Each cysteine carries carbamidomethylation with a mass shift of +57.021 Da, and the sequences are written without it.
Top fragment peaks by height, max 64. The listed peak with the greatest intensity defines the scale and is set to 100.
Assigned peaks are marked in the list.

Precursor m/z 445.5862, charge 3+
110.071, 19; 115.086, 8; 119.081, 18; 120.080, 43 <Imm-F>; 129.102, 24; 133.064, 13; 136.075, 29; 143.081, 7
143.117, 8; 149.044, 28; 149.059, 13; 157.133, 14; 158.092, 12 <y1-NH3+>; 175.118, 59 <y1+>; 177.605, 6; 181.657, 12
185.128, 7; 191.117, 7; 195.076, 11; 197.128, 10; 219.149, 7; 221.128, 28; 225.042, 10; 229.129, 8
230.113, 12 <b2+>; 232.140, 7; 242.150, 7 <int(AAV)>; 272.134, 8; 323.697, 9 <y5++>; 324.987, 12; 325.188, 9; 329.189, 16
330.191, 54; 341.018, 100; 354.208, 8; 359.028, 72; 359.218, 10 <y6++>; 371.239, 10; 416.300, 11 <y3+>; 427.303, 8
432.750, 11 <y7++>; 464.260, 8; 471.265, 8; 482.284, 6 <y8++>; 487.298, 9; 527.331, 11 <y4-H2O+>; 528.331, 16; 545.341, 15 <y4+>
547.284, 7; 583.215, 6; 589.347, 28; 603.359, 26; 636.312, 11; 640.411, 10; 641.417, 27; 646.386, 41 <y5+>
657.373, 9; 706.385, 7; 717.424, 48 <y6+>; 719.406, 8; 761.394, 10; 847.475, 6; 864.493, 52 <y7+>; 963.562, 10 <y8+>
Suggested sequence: TQAAVFATELKR
How sure: confident
Modifications: none
Chemical formula: C59H99N17O18
Precursor error: +1.0 ppm
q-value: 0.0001
Protein match: DNA-binding transcriptional activator DevR/DosR (devR, P9WMF9)
Species: Mycobacterium tuberculosis
Neutral mass: 1333.737 Da

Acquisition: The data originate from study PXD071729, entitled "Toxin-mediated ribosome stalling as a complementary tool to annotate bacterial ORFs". Organism of origin: Mycobacterium tuberculosis H37Rv. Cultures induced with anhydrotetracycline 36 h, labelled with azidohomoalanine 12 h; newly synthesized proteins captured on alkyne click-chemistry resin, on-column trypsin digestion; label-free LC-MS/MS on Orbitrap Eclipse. Proteins were proteolysed with trypsin. The mass spectrometer used for acquisition was Orbitrap Eclipse.